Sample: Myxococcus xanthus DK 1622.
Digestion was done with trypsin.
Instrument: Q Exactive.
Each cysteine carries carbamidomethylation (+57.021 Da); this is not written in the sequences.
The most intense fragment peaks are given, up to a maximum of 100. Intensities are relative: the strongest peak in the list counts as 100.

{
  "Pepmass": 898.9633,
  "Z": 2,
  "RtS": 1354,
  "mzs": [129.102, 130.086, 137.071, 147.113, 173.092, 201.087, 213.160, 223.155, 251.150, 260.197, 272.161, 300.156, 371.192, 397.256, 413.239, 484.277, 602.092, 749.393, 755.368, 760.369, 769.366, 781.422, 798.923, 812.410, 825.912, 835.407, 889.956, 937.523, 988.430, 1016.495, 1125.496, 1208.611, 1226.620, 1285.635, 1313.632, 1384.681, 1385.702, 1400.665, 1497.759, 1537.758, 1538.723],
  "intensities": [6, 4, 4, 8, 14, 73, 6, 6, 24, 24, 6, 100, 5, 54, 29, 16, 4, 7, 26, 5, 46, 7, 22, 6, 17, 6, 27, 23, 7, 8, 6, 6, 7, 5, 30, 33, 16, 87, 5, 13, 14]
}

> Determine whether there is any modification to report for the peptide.
No, there is none to report.

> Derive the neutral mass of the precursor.
The expression (m/z − 1.00728) × 2 evaluates to 1795.912 Da.

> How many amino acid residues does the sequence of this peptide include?
Peptide length = 17 residues.

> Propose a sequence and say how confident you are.
AEVLASSSDRPTADHLK
P(correct): 99%

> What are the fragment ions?
- 129.102: y1-H2O
- 130.086: y1-NH3
- 147.113: y1
- 173.092: a2
- 201.087: b2
- 213.160: internal VL
- 223.155: internal HL-CO
- 251.150: internal HL
- 260.197: y2
- 272.161: a3
- 300.156: b3
- 397.256: y3
- 413.239: b4
- 484.277: b5
- 749.393: y14++
- 760.369: b15-H2O++
- 769.366: b15++
- 781.422: y7
- 798.923: y15++
- 825.912: b16++
- 889.956: parent-H2O++
- 937.523: y8
- 1016.495: b10
- 1208.611: y11-H2O
- 1226.620: y11
- 1285.635: b13
- 1313.632: y12
- 1384.681: y13
- 1400.665: b14
- 1497.759: y14

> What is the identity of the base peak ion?
m/z 300.156 is identified as b3, representing the first 3 residues (AEV), charge 1+.

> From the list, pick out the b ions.
b2, b3, b4, b5, b10, b13, b14, b15 and b16.